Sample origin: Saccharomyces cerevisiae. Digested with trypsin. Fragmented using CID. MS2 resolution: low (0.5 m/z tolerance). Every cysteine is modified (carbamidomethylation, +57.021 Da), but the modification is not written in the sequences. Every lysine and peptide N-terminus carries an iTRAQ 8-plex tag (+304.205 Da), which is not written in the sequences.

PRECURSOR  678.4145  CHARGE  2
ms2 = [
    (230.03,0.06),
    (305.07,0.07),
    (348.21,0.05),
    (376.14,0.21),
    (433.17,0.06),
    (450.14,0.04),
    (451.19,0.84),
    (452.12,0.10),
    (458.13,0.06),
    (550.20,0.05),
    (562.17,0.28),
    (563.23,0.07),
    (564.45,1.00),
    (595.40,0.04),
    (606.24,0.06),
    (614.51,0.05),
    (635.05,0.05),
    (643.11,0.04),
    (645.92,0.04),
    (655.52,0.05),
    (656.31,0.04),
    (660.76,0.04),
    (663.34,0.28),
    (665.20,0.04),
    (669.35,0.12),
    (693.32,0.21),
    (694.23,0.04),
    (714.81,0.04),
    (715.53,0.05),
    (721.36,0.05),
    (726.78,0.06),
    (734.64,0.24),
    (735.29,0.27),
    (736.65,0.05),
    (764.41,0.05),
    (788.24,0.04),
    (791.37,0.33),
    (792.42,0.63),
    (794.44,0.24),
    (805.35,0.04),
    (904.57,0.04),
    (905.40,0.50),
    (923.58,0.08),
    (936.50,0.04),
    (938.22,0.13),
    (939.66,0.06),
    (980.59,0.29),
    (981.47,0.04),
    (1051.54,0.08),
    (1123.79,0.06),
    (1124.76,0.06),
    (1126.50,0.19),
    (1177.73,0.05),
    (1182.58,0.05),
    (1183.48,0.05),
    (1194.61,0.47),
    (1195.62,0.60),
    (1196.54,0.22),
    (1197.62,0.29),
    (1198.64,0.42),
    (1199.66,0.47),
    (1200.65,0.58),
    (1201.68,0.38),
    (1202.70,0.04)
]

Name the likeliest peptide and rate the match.
AGEMVLK
Reliability: 99%
Runners-up: none found

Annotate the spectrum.
y2 = 564.45, y1 = 451.19, b5 = 792.42, b6 = 905.40, y6 = 980.59, b3 = 562.17, y3 = 663.34, y4 = 794.44, b1 = 376.14, b4 = 693.32, prec-H2O(2+) = 669.35, y1 M+1 = 452.12, y5 = 923.58, b3 M+1 = 563.23, a1 = 348.21, a5 = 764.41, b4 M+1 = 694.23, y6 M+1 = 981.47

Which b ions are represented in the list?
b1, b3, b4, b5 and b6.